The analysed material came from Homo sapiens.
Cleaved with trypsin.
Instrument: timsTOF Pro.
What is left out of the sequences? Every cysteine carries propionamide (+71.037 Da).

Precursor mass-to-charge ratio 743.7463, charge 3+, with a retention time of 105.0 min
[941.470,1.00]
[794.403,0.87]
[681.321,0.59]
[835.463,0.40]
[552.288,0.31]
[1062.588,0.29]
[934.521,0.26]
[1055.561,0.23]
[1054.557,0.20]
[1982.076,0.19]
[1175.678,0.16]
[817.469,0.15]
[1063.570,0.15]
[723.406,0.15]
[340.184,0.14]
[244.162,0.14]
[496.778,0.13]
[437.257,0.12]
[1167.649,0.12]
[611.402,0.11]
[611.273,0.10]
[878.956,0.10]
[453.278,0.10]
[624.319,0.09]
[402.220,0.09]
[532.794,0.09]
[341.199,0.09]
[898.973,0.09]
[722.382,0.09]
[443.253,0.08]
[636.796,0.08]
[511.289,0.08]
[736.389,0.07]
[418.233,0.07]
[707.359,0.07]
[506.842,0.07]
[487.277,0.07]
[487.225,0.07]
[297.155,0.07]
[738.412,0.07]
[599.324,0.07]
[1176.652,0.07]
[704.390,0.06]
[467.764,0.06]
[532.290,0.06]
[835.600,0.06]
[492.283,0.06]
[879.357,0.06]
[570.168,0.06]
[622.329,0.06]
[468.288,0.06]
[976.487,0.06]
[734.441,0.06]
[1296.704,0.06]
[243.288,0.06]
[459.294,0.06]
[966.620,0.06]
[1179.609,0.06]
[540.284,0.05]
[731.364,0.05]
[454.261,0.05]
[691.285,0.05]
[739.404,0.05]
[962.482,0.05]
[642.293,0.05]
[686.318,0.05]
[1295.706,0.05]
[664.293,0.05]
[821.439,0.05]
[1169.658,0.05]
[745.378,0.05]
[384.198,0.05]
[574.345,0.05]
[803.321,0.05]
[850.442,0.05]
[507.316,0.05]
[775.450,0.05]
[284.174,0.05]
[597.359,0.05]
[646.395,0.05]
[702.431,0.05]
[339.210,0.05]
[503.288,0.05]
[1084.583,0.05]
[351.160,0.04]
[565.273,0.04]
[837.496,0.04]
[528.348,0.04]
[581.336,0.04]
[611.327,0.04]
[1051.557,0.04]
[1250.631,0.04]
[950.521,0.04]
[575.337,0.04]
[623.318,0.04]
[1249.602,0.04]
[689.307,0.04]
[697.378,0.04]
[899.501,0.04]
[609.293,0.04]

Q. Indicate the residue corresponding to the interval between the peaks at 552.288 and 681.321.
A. The spacing comes out at 129.033. That corresponds to glutamate (E), residue mass 129.043.

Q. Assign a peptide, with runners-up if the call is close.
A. IPEIPADVVGALLFLEDYVR
Est. probability: 99%

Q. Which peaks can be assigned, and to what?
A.
b3	340.18
y3	437.26
b4	453.28
internal LFLE	503.29
y4	552.29
y10-NH3(2+)	611.33
y5-NH3	664.29
y5	681.32
b7	736.39
y13-H2O(2+)	738.41
y6	794.40
b8	835.46
b9	934.52
y7	941.47
y8	1054.56
y8 13C	1055.56
b11	1062.59
y9	1167.65
b12	1175.68
y11	1295.71
y11 13C	1296.70

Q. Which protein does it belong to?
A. WASH complex subunit 5 (WASHC5, Q12768), residues 1115 to 1134.

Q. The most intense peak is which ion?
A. Identity of m/z 941.470: y7 - the last 7 residues (FLEDYVR), charge 1+.

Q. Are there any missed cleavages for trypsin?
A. There are none.